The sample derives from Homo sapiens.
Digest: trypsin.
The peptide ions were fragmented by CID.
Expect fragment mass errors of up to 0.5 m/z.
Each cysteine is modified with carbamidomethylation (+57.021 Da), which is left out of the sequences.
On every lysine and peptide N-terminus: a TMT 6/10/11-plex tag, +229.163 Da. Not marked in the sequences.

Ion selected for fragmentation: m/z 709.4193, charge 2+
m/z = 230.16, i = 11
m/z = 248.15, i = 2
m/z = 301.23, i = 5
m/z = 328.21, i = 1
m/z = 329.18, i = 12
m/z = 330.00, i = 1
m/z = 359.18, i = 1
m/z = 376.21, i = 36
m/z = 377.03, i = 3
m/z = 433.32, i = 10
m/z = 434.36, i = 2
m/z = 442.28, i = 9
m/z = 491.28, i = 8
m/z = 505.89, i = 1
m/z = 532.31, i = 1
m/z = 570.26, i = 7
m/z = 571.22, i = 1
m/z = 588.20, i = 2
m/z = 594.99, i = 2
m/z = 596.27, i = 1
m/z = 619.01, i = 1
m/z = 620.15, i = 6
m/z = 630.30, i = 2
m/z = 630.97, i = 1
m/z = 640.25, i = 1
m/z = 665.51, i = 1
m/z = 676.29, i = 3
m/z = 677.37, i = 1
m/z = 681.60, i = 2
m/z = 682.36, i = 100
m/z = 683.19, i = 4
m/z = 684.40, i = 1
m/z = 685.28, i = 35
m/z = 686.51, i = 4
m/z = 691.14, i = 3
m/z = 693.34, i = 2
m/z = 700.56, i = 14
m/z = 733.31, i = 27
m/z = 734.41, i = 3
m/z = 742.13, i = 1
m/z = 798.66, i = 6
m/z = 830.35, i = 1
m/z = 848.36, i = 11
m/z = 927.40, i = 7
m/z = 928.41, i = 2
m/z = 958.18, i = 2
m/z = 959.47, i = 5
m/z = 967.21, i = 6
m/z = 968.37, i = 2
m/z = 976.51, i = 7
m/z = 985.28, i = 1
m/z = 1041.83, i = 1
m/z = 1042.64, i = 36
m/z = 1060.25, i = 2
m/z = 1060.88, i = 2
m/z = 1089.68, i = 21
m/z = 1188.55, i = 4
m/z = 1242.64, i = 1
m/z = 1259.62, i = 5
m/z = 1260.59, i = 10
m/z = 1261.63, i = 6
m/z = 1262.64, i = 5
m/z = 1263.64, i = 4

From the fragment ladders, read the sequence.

Precursor: m/z 709.4193; charge: 2+; neutral mass: 1416.824 Da.

Reading the y ions from the C-terminus, with water plus a proton (19.018) as the start:
y1 376.21: +357.19 = K(+229.16)
y2 491.28: +115.07 = D
y3 620.15: +128.87 = E
y4 733.31: +113.16 = L/I
y5 848.36: +115.05 = D
y6 976.51: +128.15 = Q
y7 1089.68: +113.17 = L/I
From the last y ion to the intact peptide (MH+): 328.15 = V with the terminal +229.16

b series, reading in from the N-terminus, initial value a proton (1.007):
b1 329.18: +328.17 = V with the terminal +229.16
b2 442.28: +113.10 = L/I
b3 570.26: +127.98 = Q
b4 685.28: +115.02 = D
b5 798.66: +113.38 = L/I
b6 927.40: +128.74 = E
b7 1042.64: +115.24 = D
Difference between MH+ less water and the last b ion: 357.18 = K(+229.16)

The sequence assigned to this spectrum is VLQDLEDK, and its computed mass is 1416.823 Da. Caveat: nothing in these steps tells L from I.

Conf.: secure, 99%
What each peak is:
- 1042.64: b7
- 376.21: y1
- 685.28: b4
- 733.31: y4
- 1089.68: y7
- 700.56: precursor-H2O^2+
- 329.18: b1
- 848.36: y5
- 442.28: b2
- 491.28: y2
- 976.51: y6
- 927.40: b6
- 570.26: b3
- 798.66: b5
- 620.15: y3
- 301.23: a1
- 959.47: y6-NH3
- 377.03: y1 isotope
- 734.41: y4 isotope
- 928.41: b6 isotope
- 571.22: b3 isotope